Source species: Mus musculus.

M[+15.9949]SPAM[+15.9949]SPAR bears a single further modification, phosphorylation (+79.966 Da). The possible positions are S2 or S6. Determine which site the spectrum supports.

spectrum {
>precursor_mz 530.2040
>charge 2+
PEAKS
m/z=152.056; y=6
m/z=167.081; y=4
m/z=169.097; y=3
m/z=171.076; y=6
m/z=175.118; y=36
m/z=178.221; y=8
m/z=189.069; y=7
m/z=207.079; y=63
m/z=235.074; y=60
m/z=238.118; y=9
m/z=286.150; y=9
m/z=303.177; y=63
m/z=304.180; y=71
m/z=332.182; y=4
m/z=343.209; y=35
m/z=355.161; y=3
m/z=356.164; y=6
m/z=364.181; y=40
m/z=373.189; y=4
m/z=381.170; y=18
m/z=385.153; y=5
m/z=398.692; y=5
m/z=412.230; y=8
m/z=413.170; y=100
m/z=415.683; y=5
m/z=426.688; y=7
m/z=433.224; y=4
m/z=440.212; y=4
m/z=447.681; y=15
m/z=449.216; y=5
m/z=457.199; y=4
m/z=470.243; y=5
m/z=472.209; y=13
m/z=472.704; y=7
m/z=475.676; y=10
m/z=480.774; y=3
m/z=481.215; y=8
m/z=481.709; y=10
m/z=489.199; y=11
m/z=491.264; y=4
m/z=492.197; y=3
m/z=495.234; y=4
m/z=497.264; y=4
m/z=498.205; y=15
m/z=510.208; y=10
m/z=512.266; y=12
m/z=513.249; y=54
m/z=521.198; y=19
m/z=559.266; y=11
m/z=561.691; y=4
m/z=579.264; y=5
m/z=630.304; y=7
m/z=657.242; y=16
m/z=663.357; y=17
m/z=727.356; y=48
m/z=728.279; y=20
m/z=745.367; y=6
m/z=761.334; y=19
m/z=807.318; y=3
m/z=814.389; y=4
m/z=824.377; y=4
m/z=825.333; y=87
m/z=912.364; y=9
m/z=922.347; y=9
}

The position is S6, as in M[+15.9949]SPAM[+15.9949]S[+79.9663]PAR. S6 fits b2+ at 235.074, y7++ at 413.170 and y7+ at 825.333; the alternative, S2, fails to.

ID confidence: near certain, 99%
Annotated peaks:
169.097 → PA internal
171.076 → b2-CH4SO+
175.118 → y1+
207.079 → a2+
235.074 → b2+
343.209 → y3+
364.181 → y7-H3PO4++
381.170 → y7-CH4SO++
385.153 → b4-H2O+
412.230 → y4-H3PO4+
413.170 → y7++
447.681 → y8-H2O++
481.215 → prec-H3PO4++
492.197 → y4-H2O+
498.205 → prec-CH4SO++
510.208 → y4+
521.198 → prec-H2O++
559.266 → y5-H3PO4+
630.304 → y6-H3PO4+
657.242 → y5+
727.356 → y7-H3PO4+
728.279 → y6+
761.334 → y7-CH4SO+
807.318 → y7-H2O+
814.389 → y8-H3PO4+
825.333 → y7+
912.364 → y8+